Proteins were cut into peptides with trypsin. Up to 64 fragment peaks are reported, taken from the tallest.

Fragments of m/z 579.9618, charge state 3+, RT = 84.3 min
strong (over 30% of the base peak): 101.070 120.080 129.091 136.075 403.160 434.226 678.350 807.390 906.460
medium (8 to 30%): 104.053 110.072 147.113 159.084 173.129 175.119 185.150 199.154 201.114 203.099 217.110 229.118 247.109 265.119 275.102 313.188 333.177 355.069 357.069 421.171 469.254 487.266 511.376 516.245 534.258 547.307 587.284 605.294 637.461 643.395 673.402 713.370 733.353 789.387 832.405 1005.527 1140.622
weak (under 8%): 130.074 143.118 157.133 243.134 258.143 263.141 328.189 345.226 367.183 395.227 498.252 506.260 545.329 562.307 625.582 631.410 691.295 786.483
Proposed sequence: EYQLAQVVEMLTGEK
Posterior probability: 99%
Mods: none; Molecular formula: C76H124N18O26S; Calculated mass: 1736.8655 Da; Error: -1.1 ppm; Explained intensity: 58%; Bond coverage: 11 of 14; Precursor neutral mass: 1736.864 Da
Peak labels:
y(7): 807.39
y(8): 906.46
y(6): 678.35
b(3)-18: 403.16
y(4): 434.23
immonium Q: 101.07
immonium Y: 136.08
y(5): 547.31
y(3): 333.18
y(7)-18: 789.39
b(6): 733.35
b(3): 421.17
b(4)-18: 516.25
b(5)-18: 587.28
y(1): 147.11
b(4): 534.26
y(9): 1005.53
b(5): 605.29
internal VE: 229.12
internal QLA: 313.19
a(2): 265.12
b(2)-18: 275.10
immonium M: 104.05
internal VVE: 328.19
y(2)-18: 258.14
a(4): 506.26